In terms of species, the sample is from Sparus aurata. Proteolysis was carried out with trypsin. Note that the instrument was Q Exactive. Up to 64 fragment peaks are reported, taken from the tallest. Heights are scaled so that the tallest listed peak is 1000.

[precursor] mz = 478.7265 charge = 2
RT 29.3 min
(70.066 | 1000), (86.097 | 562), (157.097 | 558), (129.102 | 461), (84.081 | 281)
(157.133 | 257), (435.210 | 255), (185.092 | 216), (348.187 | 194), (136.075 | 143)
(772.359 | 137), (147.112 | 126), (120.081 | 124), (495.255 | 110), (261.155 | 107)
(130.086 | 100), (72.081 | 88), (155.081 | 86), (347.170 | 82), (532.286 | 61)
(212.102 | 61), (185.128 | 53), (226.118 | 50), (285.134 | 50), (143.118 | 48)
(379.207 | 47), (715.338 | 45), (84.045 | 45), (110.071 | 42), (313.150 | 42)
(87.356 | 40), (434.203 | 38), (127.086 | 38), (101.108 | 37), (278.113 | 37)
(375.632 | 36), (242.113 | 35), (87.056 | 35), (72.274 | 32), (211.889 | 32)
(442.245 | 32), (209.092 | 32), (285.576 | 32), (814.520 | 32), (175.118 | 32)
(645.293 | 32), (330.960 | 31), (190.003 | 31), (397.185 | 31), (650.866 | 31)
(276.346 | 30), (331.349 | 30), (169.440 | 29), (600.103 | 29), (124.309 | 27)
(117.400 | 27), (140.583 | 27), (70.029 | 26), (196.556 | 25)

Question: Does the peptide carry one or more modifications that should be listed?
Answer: None to report.

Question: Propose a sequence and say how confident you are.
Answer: SPGGYFSNK (confidence 99%)

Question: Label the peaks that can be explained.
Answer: imm(P) at 70.066 | imm(K-NH3) at 84.081 | imm(N) at 87.056 | imm(K) at 101.108 | imm(F) at 120.081 | int. PG-CO at 127.086 | y1-H2O at 129.102 | y1-NH3 at 130.086 | imm(Y) at 136.075 | y1 at 147.112 | int. PG at 155.081 | a2 at 157.097 | b2 at 185.092 | int. PGG at 212.102 | b3 at 242.113 | y2 at 261.155 | int. GGY at 278.113 | y3 at 348.187 | y8++ at 435.210 | y4 at 495.255 | y6 at 715.338 | y7 at 772.359

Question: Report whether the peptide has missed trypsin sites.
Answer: The peptide contains none.

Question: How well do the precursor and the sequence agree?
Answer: The error is -1.6 ppm relative to the theoretical m/z of 478.7272.

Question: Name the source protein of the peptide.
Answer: Alanine--glyoxylate aminotransferase (AGXT, A0A671UVS9), residues 225 to 233.

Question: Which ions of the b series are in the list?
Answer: b2 and b3.